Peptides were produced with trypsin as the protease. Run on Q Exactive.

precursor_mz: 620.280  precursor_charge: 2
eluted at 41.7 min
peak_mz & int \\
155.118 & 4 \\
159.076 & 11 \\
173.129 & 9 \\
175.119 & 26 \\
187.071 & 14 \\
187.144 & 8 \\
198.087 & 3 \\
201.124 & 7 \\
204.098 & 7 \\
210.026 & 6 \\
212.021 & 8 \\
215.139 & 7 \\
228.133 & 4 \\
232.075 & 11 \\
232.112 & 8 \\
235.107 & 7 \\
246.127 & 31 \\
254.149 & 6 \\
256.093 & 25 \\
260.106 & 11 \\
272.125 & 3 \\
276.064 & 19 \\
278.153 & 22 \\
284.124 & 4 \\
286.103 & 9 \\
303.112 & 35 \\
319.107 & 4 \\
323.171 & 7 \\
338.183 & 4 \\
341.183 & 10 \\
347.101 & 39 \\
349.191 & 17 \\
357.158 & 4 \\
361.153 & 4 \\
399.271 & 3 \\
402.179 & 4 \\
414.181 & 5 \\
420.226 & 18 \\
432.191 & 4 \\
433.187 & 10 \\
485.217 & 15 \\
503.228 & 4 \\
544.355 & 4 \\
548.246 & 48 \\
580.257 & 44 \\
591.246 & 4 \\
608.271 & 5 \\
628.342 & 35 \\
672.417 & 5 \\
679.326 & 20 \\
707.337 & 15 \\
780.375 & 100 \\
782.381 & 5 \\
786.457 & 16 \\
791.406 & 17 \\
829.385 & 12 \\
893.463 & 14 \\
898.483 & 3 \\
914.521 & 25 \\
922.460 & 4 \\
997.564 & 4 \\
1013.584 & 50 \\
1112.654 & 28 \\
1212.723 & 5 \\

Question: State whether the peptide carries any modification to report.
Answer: Yes, record carbamidomethylation on C3 and carbamidomethylation on C7.

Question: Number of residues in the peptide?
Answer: A total of 11 residues.

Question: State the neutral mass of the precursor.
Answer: Evaluating 2 × (m/z − 1.00728) gives 1238.545 Da.

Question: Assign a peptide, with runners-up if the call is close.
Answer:
#1 ADC(+57.02)ITVC(+57.02)AAMK (firm)

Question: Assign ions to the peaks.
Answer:
278.153,y2
349.191,y3
420.226,y4
580.257,y5
679.326,y6
780.375,y7
893.463,y8
187.071,b2
347.101,b3
159.076,a2
319.107,a3
303.112,int C(+57.02)AA
361.153,int TVC(+57.02)
402.179,int VC(+57.02)AA
432.191,int TVC(+57.02)A

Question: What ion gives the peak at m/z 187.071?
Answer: The identity of the m/z 187.071 peak is b2: the first 2 residues (AD), charge 1+.